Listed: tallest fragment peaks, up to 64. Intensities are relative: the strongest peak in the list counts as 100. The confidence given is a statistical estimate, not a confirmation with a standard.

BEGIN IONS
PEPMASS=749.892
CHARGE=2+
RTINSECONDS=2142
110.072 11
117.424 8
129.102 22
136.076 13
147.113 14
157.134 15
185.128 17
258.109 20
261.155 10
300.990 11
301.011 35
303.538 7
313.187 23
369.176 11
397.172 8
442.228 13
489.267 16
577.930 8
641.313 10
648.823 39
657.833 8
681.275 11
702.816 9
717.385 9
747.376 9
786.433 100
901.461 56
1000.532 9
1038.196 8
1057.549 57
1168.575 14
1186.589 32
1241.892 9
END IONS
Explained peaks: 129.102 -> y1-H2O; 147.113 -> y1; 157.134 -> a2; 185.128 -> b2; 258.109 -> QE internal; 261.155 -> y2; 313.187 -> b3; 369.176 -> GVDP internal; 442.228 -> b4; 489.267 -> y4; 648.823 -> y11-H2O 2+; 657.833 -> y11 2+; 786.433 -> y6; 901.461 -> y7; 1000.532 -> y8; 1057.549 -> y9; 1168.575 -> y10-H2O; 1186.589 -> y10
Candidate peptides: {"LAQEGVDPK[Lactyl]DLNK": 0.90}
Modified residues: lactylation on K9 | Monoisotopic mass: 1497.7675 Da | Bonds covered: 9 of 12 | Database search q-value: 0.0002

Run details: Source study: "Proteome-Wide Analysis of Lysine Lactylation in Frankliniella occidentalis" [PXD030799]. The sample is from Frankliniella sp. BIOUG14947-G11. Sample details: material: whole insect; extract: anti-lactyllysine immunoaffinity enrichment. For digestion, trypsin was used. Instrument: Q Exactive HF; fragmentation: HCD.